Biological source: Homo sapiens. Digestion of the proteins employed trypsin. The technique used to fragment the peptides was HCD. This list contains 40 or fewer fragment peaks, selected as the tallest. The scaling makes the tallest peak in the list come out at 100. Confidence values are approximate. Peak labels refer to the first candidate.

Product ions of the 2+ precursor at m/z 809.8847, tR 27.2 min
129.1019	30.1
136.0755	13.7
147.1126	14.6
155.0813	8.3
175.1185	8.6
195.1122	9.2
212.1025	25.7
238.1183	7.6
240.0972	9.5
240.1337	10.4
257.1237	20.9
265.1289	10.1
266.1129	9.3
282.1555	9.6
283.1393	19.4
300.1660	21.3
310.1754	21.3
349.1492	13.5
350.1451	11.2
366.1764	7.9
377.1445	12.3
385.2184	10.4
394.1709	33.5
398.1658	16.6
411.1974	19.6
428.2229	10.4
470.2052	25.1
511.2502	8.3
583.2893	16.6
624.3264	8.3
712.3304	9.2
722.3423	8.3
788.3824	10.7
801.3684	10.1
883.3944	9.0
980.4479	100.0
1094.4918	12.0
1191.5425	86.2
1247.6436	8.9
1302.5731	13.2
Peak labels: 147.11: y1 +K; 310.18: y2 +Y; 470.21: y3 +C(+57.02); 583.29: y4 +L; 712.33: y5 +E; 883.39: y7 +GN; 980.45: y8 +P; 1094.49: y9 +N; 1191.54: y10 +P; 300.17: b2 +(+43.01)-KQ; 428.22: b3 +Q; 129.10: y1-H2O; 1302.57: y11-NH3; 282.16: b2-H2O; 283.14: b2-NH3; 411.20: b3-NH3; 801.37: p-NH3++; 155.08: int PG; 212.10: int PN; 257.12: int QQ; 366.18: int PNPG; 398.17: int PGNE; 511.25: int PGNEL; 136.08: imm. Y
Sequence: (+43.01)-KQQPNPGNELC(+57.02)YK [99%]
Precursor error: -1.3 ppm; Share of listed intensity explained: 74%; Backbone bonds with an ion: 10 of 12; Precursor neutral mass: 1617.755 Da; Residues whose order the peaks leave open: K1-Q2, G7-N8